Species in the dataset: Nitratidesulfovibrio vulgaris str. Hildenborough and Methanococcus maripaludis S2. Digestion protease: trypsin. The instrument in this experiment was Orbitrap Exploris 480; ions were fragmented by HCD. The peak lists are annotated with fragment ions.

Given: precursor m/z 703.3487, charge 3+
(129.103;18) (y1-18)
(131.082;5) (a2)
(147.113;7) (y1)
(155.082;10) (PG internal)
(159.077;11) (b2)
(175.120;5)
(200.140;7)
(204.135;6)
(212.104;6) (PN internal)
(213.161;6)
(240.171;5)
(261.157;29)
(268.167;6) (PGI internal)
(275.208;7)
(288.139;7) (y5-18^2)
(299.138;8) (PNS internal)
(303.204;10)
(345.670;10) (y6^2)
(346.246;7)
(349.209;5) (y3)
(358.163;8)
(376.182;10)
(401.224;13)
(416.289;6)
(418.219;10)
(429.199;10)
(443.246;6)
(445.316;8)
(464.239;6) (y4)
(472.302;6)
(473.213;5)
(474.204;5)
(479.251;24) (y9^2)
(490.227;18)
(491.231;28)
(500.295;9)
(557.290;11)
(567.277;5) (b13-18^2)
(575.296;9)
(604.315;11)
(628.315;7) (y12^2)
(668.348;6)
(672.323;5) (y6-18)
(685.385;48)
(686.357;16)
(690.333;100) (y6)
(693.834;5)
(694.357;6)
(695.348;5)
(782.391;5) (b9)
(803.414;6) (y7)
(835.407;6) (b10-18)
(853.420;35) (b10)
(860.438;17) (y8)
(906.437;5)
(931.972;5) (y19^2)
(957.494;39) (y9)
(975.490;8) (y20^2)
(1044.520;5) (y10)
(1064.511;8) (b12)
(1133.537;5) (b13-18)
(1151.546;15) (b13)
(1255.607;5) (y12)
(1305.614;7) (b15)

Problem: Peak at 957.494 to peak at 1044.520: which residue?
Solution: The spacing comes out at 87.026. That corresponds to serine (S), residue mass 87.032.

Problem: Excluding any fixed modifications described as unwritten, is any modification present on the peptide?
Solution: No, none to report.

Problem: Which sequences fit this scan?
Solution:
1) TGSGALTHGAPNSPGIPEDTTK, 0.99

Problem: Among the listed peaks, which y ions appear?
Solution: y1, y3, y4, y6, y7, y8, y9, y10, y12, y19 and y20.